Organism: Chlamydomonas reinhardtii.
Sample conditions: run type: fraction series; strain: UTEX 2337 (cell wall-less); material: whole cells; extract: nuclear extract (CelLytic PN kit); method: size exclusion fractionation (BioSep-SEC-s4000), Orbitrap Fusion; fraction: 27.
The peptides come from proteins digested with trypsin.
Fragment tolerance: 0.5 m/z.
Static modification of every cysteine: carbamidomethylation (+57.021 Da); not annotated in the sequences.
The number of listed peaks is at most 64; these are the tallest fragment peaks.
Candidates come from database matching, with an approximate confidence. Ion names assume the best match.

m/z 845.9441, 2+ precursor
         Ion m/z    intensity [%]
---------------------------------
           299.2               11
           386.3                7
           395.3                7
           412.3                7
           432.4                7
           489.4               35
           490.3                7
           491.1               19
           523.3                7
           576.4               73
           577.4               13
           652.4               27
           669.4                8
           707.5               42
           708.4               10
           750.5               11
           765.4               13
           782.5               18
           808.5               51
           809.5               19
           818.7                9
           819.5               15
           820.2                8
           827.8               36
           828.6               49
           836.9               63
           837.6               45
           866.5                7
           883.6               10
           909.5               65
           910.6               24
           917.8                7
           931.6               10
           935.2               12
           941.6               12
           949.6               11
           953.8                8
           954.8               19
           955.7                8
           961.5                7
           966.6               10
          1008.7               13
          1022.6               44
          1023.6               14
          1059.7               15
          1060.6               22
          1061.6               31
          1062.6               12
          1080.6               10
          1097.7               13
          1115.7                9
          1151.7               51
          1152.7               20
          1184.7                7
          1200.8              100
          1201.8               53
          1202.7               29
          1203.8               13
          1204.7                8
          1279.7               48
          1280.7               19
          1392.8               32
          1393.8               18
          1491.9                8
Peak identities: y6 576.4; y9 909.5; prec-H2O²⁺ 836.9; y8 808.5; y11 1151.7; y12 1279.7; y10 1022.6; y7 707.5; y5 489.4; y13 1392.8; b11 1202.7; b6-NH3 652.4; y9+i 910.6; y11+i 1152.7; y12+i 1280.7; y8+i 809.5; y13+i 1393.8; b7 782.5; y10+i 1023.6; b10-H2O 1097.7; b11+i 1203.8; b7-NH3 765.4; y6+i 577.4; b3 299.2; b8 883.6; b9-H2O 966.6; y7+i 708.4; b10 1115.7; b6 669.4; y14 1491.9; b8-NH3 866.5; b4 412.3; y4 432.4; b11-H2O 1184.7; b4-NH3 395.3; b5-NH3 523.3; y5+i 490.3
Call: QAVIQELTTMSGGTVR
Reliability: very strong, 99%
Modified residues: none; Molecular formula: C70H123N21O25S; Calculated mass: 1689.8720 Da; Backbone bonds with an ion: 11 of 15; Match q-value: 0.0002; Protein match: Flagellar associated protein (CHLRE_12g487700v5, A0A2K3D2B3); Position in protein: 691-706; Measured neutral mass: 1689.874 Da; Residues the ladder does not order: Q1-A2, G13-R16